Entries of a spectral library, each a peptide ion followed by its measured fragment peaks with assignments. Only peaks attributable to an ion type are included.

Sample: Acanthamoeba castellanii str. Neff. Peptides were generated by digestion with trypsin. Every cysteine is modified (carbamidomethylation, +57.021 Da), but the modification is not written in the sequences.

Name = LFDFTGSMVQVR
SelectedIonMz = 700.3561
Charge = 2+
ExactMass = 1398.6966
m/z (Th) | intensity [%] | Ion
120.081 | 46 | imm. F
158.093 | 2 | y1-NH3
175.119 | 12 | y1
221.129 | 2 | int FT-CO
228.135 | 2 | int VQ
233.165 | 54 | a2
235.108 | 8 | int FD-CO
249.125 | 2 | int FT
261.160 | 19 | b2
263.103 | 11 | int FD
274.188 | 5 | y2
346.140 | 4 | int DFT-H2O
364.150 | 5 | int DFT
375.171 | 2 | int GSMV
376.187 | 36 | b3
385.220 | 2 | y3-NH3
402.247 | 7 | y3
410.171 | 2 | int FDF
501.316 | 10 | y4
606.296 | 2 | b5-H2O
632.358 | 12 | y5
719.388 | 17 | y6
758.399 | 2 | y7-H2O
759.386 | 3 | y7-NH3
776.409 | 83 | y7
877.458 | 79 | y8
1024.527 | 49 | y9
1121.538 | 7 | y10-H2O
1139.553 | 100 | y10
1286.623 | 7 | y11
$$$$
Probability correct: 99%

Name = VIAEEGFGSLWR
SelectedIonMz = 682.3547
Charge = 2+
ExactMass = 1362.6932
m/z (Th) | intensity [%] | Ion
102.055 | 1 | imm. E
120.081 | 5 | imm. F
157.134 | 1 | int IA-CO
173.092 | 4 | int AE-CO
175.119 | 5 | y1
185.131 | 2 | int IA
185.165 | 45 | a2
201.087 | 8 | int AE
213.160 | 25 | b2
259.092 | 1 | int EE
284.197 | 7 | b3
314.172 | 2 | int IAE
330.130 | 4 | int AEE
361.198 | 4 | y2
385.245 | 1 | a4
413.239 | 2 | b4
474.283 | 2 | y3
561.315 | 4 | y4
618.337 | 17 | y5
765.405 | 10 | y6
805.406 | 1 | y7-NH3
822.427 | 41 | y7
933.460 | 4 | y8-H2O
951.470 | 35 | y8
1062.498 | 4 | y9-H2O
1080.513 | 28 | y9
1133.540 | 5 | y10-H2O
1151.550 | 100 | y10
1264.637 | 4 | y11
$$$$
Probability correct: 99%

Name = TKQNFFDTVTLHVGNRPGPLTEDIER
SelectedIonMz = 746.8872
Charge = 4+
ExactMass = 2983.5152
m/z (Th) | intensity [%] | Ion
101.072 | 2 | imm. Q
110.072 | 6 | imm. H
120.081 | 5 | imm. F
175.119 | 5 | y1
212.140 | 4 | b2-H2O
217.082 | 4 | int DT
230.150 | 13 | b2
234.124 | 3 | int NF-CO
243.109 | 4 | int QN
262.119 | 2 | int NF
340.198 | 1 | b3-H2O
358.209 | 6 | b3
390.177 | 2 | int QNF
417.246 | 7 | y3
619.322 | 1 | b5
881.411 | 1 | b7
952.504 | 2 | y17++
964.459 | 1 | b8-H2O
1081.534 | 2 | b9
1126.570 | 3 | y10
1164.575 | 2 | b10-H2O
1182.588 | 2 | b10
1295.663 | 2 | b11
1432.724 | 5 | b12
1453.741 | 39 | y13
1552.810 | 40 | y14
1689.868 | 70 | y15
1802.948 | 20 | y16
1904.000 | 49 | y17
2003.069 | 12 | y18
2104.110 | 29 | y19
2219.147 | 35 | y20
2348.191 | 3 | y21-H2O
2366.217 | 43 | y21
2513.291 | 27 | y22
2568.292 | 5 | b23
2610.297 | 6 | y23-NH3
2627.322 | 24 | y23
2738.360 | 61 | y24-NH3
2755.376 | 19 | y24
2883.478 | 18 | y25
2984.524 | 100 | parent
$$$$
Probability correct: 99%